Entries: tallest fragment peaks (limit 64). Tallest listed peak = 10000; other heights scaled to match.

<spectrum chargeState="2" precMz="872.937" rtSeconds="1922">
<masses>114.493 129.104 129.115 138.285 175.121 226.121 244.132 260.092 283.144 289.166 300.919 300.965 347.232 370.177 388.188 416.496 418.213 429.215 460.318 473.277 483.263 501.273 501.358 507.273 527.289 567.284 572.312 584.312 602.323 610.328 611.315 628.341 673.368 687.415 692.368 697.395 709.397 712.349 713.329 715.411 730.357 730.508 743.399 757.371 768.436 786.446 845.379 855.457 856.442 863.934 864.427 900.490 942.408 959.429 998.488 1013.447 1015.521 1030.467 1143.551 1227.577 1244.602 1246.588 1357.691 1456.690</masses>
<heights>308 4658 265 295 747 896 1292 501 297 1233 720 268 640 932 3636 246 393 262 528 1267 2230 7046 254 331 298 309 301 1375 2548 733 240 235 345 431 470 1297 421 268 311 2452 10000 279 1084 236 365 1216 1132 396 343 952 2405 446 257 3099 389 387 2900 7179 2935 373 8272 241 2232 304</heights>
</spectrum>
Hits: {"SGDKITIANDPTNENR": "very strong, 99%"}
Calculated mass: 1743.8388 Da
Peak annotations: {"y6": 730.357, "y11": 1244.602, "y9": 1030.467, "b5": 501.273, "b4": 388.188, "y8": 959.429, "y10": 1143.551, "b10": 1015.521, "b6": 602.323, "b7": 715.411, "p-NH3^2+": 864.427, "y12": 1357.691, "b5-H2O": 483.263, "b6-H2O": 584.312, "b7-H2O": 697.395, "int. DK": 244.132, "a5": 473.277, "y2": 289.166, "b8": 786.446, "y7": 845.379, "y13^2+": 743.399, "p-H2O^2+": 863.934, "b4-H2O": 370.177, "y1": 175.121, "b3": 260.092, "b9": 900.490, "a7": 687.415, "y3": 418.213, "b10-NH3": 998.488, "y9-NH3": 1013.447, "y11-NH3": 1227.577, "b8-H2O": 768.436, "y6-NH3": 713.329, "y6-H2O": 712.349, "R immonium": 129.115, "y8-NH3": 942.408}

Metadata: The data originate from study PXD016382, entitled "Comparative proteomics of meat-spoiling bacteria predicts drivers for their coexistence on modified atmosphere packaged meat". Conditions of this sample: material: bacterial cells; medium: meat simulation medium; time: exponential growth phase. Proteins were proteolysed with trypsin. The instrument in this experiment was Q Exactive HF-X; ions were fragmented by HCD.